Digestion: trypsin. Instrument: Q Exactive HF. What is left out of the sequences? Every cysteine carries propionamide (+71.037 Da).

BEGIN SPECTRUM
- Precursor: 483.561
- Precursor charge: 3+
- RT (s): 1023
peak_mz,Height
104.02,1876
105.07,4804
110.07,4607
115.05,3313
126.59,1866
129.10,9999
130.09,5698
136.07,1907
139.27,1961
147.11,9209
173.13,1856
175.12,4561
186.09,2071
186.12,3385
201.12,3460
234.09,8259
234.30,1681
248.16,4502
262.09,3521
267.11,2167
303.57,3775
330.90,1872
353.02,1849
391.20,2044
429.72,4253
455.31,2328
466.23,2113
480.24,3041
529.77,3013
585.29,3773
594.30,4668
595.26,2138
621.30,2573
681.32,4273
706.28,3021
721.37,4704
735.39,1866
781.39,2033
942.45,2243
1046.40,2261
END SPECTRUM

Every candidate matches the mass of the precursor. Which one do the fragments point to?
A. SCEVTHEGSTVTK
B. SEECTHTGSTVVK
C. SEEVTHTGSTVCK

Option A.

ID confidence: 99%
Fragment annotation:
147.11  y1
248.16  y2
721.37  y7
429.72  y8 2+
480.24  y9 2+
529.77  y10 2+
594.30  y11 2+
681.32  y12 2+
262.09  b2
129.10  y1-H2O
130.09  y1-NH3
942.45  y9-NH3
585.29  y11-H2O 2+
234.09  a2
173.13  internal VT-CO
201.12  internal VT
267.11  internal HE
110.07  imm(H)